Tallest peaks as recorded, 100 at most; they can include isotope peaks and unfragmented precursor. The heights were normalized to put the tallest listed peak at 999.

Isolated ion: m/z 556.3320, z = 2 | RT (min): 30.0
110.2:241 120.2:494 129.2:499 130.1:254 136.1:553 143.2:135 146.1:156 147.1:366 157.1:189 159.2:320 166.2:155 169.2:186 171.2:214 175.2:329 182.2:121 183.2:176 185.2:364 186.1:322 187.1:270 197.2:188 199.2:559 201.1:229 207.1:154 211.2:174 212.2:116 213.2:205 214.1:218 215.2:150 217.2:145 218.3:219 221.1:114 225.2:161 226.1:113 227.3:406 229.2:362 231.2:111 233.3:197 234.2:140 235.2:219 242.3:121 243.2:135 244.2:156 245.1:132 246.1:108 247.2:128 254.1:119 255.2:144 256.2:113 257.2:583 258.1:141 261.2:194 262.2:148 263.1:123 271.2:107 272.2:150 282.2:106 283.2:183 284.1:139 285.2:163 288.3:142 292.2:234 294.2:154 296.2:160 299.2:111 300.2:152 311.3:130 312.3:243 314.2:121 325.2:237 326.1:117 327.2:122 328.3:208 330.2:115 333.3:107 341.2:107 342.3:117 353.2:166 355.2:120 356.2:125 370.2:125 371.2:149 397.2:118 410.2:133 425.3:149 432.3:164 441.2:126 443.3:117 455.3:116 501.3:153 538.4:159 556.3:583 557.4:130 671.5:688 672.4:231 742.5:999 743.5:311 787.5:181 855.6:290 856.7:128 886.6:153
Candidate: AGQIAGLNVLR
Posterior probability: 99%
Elemental formula: C48H86N16O14; Precursor mass error: -1.3 ppm; Intensity explained: 25%; Bond coverage: 7 of 10; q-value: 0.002; Source protein: Heat shock protein cognate 5 (408605, A0A7M6ULL9); Position in protein: 214-224; Precursor neutral mass: 1110.649 Da; Cleavage: one end was not made by the enzyme; Order taken from the database: A1-G2, G6-L7, N8-V9
Peak identities:
175.2  y(1)
288.3  y(2)
501.3  y(4)
671.5  y(6)
742.5  y(7)
855.6  y(8)
129.2  b(2)
257.2  b(3)
370.2  b(4)
353.2  b(4)-NH3
229.2  a(3)
342.3  a(4)
672.4  y(6) isotope
743.5  y(7) isotope
856.7  y(8) isotope

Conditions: Sample origin: Apis mellifera. Hemolymph hemocytes pelleted, washed with EDTA-DPBS or EDTA-ABC, cell-surface shaving with trypsin 1 h at 37°C, supernatant further digested 16 h, Omix tip cleanup; nano LC (uPAC column) on Orbitrap Exploris 240, 60 min DDA shotgun. Digestion enzyme: trypsin. Peptides were fragmented with HCD and the spectra were recorded on Orbitrap Exploris 240. Fragment masses are of low resolution, good to about 0.5 m/z.